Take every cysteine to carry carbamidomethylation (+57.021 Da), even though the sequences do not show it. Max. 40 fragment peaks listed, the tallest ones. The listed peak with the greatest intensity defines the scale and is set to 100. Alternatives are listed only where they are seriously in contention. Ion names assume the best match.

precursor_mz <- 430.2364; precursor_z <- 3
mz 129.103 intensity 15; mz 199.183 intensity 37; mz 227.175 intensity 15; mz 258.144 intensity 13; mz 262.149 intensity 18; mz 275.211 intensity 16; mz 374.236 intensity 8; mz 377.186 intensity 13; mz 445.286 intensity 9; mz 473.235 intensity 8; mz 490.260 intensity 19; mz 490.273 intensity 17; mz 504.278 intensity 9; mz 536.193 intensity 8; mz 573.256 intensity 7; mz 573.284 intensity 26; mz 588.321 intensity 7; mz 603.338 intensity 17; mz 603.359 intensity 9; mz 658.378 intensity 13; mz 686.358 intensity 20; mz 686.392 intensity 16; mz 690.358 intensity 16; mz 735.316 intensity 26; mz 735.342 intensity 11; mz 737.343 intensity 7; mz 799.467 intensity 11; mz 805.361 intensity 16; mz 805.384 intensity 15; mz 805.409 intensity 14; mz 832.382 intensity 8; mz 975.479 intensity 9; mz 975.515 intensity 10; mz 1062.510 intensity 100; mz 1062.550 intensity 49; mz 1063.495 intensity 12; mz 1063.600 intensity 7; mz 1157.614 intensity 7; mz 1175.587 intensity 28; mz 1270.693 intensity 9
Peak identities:
275.211 → y2 +KK
504.278 → y4 +ND
690.358 → y5 +W
805.384 → y6 +D
975.479 → y8 +GL
1062.510 → y9 +S
1175.587 → y10 +L
227.175 → b2 +LL
129.103 → y1-H2O
1157.614 → y10-H2O
199.183 → a2
258.144 → int LSG
Sequence: LLSGLDWNDKK 99%
Mods: none
Formula: C58H93N15O18
Precursor mass error: +3.9 ppm
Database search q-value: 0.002
Neutral mass: 1287.687 Da
Residues whose order the peaks leave open: G4-L5, N8-D9

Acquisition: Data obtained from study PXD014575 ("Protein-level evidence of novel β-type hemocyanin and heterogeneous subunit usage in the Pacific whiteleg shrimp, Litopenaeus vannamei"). Organism of origin: Penaeus vannamei. The study asks whether hemocyanin isoforms predicted from the genome of the Pacific whiteleg shrimp, including a β-type subunit, are present as proteins, and how they are arranged in hexamer and dodecamer oligomers. Hemocyanin oligomer fractions from shrimp hemolymph were separated by size-exclusion HPLC, and each fraction was analysed by LC-MS/MS to identify its subunit isoforms. Sample conditions: material: hemolymph. Proteolysis: trypsin. MS used: TripleTOF 5600.